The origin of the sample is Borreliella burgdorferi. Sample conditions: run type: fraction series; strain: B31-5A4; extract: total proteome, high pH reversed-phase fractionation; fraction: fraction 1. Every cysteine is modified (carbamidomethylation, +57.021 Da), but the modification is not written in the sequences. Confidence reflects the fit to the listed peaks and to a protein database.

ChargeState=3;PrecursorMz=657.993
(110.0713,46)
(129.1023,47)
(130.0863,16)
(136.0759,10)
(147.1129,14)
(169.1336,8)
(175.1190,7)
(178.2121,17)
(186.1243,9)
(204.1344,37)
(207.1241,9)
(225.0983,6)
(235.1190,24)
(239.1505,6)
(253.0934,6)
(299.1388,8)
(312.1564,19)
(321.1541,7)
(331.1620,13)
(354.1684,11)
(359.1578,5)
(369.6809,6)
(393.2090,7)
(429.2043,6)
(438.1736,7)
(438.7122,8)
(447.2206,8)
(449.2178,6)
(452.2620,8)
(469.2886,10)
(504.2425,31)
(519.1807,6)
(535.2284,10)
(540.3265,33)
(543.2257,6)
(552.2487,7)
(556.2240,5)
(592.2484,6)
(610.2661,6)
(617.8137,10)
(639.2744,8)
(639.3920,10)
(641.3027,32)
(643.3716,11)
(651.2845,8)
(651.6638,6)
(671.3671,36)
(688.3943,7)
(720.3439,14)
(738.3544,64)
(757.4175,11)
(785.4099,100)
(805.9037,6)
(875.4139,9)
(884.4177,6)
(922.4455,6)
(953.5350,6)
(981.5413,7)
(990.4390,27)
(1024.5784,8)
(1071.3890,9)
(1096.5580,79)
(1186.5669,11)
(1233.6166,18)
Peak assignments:
738.3544: y8
129.1023: y1-H2O
110.0713: immonium H
204.1344: y2
641.3027: y7
504.2425: y6
990.4390: y10
312.1564: internal-PVD
130.0863: y1-NH3
720.3439: y8-H2O
147.1129: y1
1186.5669: y12
535.2284: internal-PHGGGE
875.4139: y9
186.1243: y2-H2O
447.2206: y5
321.1541: y7++
429.2043: internal-HPHG
449.2178: internal-PVDH
369.6809: y8++
Match: [+42.0106]-VRGVAM[+15.9949]NPVDHPHGGGEGK, 0.90
Formula: C82H130N28O27S
Bond coverage: 9 of 18
Observed mass: 1970.957 Da
Residues the ladder does not order: V1-N7, P8-V9, G15-E17